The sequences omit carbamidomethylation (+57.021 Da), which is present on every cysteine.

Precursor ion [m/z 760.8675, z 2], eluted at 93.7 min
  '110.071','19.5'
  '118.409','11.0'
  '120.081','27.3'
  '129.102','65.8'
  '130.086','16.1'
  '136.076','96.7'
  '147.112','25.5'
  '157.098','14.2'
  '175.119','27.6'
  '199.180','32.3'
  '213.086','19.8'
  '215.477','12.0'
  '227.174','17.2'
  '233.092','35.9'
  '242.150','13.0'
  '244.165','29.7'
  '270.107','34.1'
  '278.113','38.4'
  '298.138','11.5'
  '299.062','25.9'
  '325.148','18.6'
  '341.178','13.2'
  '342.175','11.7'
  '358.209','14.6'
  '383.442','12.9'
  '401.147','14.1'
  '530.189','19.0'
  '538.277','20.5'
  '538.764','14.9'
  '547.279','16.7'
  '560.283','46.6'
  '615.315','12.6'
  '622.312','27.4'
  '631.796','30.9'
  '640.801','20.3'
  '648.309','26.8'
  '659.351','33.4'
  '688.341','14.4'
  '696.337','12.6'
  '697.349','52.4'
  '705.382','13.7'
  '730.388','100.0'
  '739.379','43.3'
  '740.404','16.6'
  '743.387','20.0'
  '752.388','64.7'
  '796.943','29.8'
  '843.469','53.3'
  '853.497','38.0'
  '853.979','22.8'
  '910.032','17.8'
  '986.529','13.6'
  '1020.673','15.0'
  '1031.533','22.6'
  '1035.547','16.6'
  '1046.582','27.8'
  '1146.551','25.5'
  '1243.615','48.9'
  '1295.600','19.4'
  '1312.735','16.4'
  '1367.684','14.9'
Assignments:
147.112,y1
244.165,y2
358.209,y3
560.283,y5
659.351,y6
730.388,y7
843.469,y8
1031.533,y10
1146.551,y11
1243.615,y12
622.312,y12++
278.113,b2
129.102,y1-H2O
130.086,y1-NH3
341.178,y3-NH3
530.189,b5-NH3
242.150,int AVA
270.107,int PDG
401.147,int PDGM
136.076,imm Y
Candidates:
- YNPDGMIAVAMNPK (99%)
Mods: none; Molecular formula: C66H105N17O20S2; Theoretical neutral mass: 1519.7163 Da; Error: +2.7 ppm; Intensity explained: 45%; Cleavages seen: 10 of 13; From protein: serine-type D-Ala-D-Ala carboxypeptidase (BATR1942_05375, A0ABM5LW03); Location: 241-254; Order taken from the database: Y1-N2, G5-M6, A10-M11

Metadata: This one is from Bacillus atrophaeus ATCC 9372. Sample details: strain: ATCC 9372; material: spores; extract: SDS-PAGE single band, trypsin digest. The peptides come from proteins digested with trypsin. Data acquired on Q Exactive HF.